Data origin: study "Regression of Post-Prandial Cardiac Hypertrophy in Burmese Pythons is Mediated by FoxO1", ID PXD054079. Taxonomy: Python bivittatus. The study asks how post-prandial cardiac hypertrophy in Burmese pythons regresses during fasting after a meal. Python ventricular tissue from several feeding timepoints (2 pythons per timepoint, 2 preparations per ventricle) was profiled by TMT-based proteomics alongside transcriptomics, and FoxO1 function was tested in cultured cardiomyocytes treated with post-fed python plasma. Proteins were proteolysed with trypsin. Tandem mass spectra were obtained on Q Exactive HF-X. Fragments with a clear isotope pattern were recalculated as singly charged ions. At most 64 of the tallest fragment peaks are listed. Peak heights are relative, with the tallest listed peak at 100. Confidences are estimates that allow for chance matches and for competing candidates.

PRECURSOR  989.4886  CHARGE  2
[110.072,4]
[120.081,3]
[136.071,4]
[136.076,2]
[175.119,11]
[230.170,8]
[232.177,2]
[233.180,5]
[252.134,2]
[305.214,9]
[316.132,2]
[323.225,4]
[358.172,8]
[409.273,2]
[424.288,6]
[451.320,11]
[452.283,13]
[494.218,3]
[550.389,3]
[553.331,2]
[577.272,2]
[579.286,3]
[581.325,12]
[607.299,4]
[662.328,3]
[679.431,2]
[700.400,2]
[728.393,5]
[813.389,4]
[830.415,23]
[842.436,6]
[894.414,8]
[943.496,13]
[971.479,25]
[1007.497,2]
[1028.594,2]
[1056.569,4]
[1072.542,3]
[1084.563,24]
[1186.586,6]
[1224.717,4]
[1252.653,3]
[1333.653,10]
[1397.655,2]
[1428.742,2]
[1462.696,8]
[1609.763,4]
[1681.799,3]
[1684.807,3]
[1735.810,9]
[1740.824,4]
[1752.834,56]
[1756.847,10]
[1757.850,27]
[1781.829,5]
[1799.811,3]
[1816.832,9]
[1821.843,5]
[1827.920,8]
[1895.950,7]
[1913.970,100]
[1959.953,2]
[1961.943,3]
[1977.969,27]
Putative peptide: [+304.2071]-FEFNEIPAM[+15.9949]FQER
Chance of being right: 99%
Alternatives: none found
Modified residues: a TMTpro tag on the N-terminus and oxidation on M9; Formula: C84[13C]7H133N19[15N]2O26S; Mass error: -0.0 ppm; Intensity explained: 41%; Source protein: Laminin subunit alpha-5 (LOC103055002, A0A9F2R8Z5); Observed mass: 1976.963 Da
Fragment matches: 120.08 Imm-F, 175.12 y1, 305.21 tag ion, 316.13 internal-PAM[+15.9949], 424.29 a1, 452.28 b1, 553.33 a2, 579.29 y4, 581.33 b2, 662.33 y5-CH4SO, 700.40 a3, 728.39 b3, 830.42 y7-CH4SO, 842.44 b4, 894.41 y7, 943.50 y8-CH4SO, 971.48 b5, 1007.50 y8, 1056.57 a6, 1072.54 y9-CH4SO, 1084.56 b6, 1186.59 y10-CH4SO, 1252.65 b8, 1333.65 y11-CH4SO, 1397.66 y11, 1462.70 y12-CH4SO, 1977.97 precursor